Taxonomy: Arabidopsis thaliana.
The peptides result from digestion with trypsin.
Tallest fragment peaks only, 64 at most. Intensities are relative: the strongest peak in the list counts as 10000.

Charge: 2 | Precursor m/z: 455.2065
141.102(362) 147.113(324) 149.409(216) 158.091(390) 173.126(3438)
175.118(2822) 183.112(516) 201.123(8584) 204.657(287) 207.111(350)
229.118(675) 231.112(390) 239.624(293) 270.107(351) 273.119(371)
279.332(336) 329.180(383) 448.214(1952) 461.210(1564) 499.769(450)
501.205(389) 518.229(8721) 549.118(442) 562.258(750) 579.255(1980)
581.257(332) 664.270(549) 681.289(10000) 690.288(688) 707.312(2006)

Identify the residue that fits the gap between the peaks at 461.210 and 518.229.
The spacing comes out at 57.019. That corresponds to glycine (G), residue mass 57.021.

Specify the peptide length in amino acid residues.
8 amino acid residues.

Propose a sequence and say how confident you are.
DLYGGNDR
How sure: fairly confident, 95%

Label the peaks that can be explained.
158.09 is y1-NH3; 175.12 is y1; 201.12 is a2; 229.12 is b2; 231.11 is y4^2+; 273.12 is y2-NH3; 461.21 is y4; 501.21 is y5-NH3; 518.23 is y5; 664.27 is y6-NH3; 681.29 is y6

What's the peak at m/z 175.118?
The identity of the m/z 175.118 peak is y1: the last residue (R), charge 1+.

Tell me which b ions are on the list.
b2.

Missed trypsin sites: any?
Count: 0.